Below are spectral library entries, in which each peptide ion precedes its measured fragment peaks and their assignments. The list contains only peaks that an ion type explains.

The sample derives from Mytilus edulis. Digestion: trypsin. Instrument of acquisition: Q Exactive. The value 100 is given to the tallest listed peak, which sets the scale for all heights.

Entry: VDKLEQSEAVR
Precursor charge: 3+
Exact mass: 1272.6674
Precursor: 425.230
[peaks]
101.071/17 = imm Q
102.055/32 = imm E
112.087/10 = imm R-NH3
158.092/15 = y1-NH3
175.118/100 = y1
187.107/11 = a2
215.101/9 = b2
257.160/7 = y2-NH3
274.186/17 = y2
288.118/8 = int. SEA
345.223/60 = y3
357.212/22 = int. DKL
474.264/37 = y4
530.289/11 = y9 2+
543.291/7 = y5-H2O
561.296/69 = y5
585.320/4 = b5
587.803/11 = y10 2+
588.308/11 = y10 2+ iso1
671.339/10 = y6-H2O
672.329/29 = y6-NH3
689.356/25 = y6
800.387/14 = y7-H2O
801.373/12 = y7-NH3
818.398/58 = y7
913.462/10 = y8-H2O
914.458/24 = y8-NH3
931.481/47 = y8
END
Confidence: 99%

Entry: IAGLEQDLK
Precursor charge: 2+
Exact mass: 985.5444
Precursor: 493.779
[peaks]
84.045/5 = imm E-H2O
84.081/12 = imm K-NH3
86.096/100 = imm L/I
101.071/2 = imm Q
102.055/3 = imm E
129.066/2 = int. AG
129.102/13 = y1-H2O
130.086/6 = y1-NH3
143.117/6 = int. GL-CO
147.112/9 = y1
157.133/21 = a2
171.112/3 = int. GL
185.128/11 = b2
214.154/2 = a3
242.149/7 = b3
244.092/2 = int. QD
260.196/7 = y2
300.155/2 = int. GLE
355.123/4 = int. EQD-H2O
357.174/1 = int. QDL
371.191/2 = int. LEQ
373.135/3 = int. EQD
375.221/5 = y3
428.214/2 = int. GLEQ
485.270/2 = y4-H2O
503.280/5 = y4
632.323/8 = y5
745.411/2 = y6
802.427/19 = y7
873.463/17 = y8
END
Confidence: 99%